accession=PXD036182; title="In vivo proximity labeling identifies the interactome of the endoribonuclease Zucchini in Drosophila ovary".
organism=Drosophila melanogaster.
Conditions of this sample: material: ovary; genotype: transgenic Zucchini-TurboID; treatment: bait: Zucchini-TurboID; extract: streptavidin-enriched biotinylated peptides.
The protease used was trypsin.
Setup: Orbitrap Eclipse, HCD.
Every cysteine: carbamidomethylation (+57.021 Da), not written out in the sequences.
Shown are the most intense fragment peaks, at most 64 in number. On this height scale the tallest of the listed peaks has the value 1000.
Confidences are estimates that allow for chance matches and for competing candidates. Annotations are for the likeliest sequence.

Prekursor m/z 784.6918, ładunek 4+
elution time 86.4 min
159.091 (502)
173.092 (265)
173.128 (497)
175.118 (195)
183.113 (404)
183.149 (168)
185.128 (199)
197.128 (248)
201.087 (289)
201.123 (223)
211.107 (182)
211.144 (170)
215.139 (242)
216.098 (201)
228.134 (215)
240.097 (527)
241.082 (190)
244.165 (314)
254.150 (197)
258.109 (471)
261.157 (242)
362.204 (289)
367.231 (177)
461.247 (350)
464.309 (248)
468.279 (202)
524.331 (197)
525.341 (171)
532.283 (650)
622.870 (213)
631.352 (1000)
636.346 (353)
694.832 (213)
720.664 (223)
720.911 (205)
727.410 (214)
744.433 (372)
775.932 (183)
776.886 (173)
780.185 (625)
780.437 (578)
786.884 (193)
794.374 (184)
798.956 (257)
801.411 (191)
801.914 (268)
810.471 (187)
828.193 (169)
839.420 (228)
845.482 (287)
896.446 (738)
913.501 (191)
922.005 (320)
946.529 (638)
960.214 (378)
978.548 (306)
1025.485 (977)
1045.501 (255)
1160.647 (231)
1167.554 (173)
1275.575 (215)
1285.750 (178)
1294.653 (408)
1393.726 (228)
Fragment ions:
- y2, 261.157
- y3, 362.204
- y7, 839.420
- y8, 896.446
- y9, 1025.485
- y12, 1294.653
- y13, 1393.726
- y17++, 922.005
- y18++, 978.548
- y26+++, 960.214
- b2, 258.109
- y3-NH3++, 173.092
- y17-NH3++, 913.501
- b2-H2O, 240.097
- b2-NH3, 241.082
- b14-H2O++, 798.956
- p-H2O++++, 780.185
- p-NH3++++, 780.437
- PLKE internal, 468.279
Best match: EQPLKEITQLIHAIKVGLVEGSYNITNK
Match confidence: strong, 90%
Formula: C141H235N37O43; Calculated monoisotopic mass: 3134.7339 Da; Share of listed intensity explained: 38%; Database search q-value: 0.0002; Protein: Translation initiation factor eIF2B subunit beta (eIF2Bbeta, O76863); Protein positions: 3-30; Protein's organism: Drosophila melanogaster; Measured neutral mass: 3134.738 Da; Order taken from the database: E1-Q2, P3-L10, H12-K15, G17-V19, S22-I25, N27-K28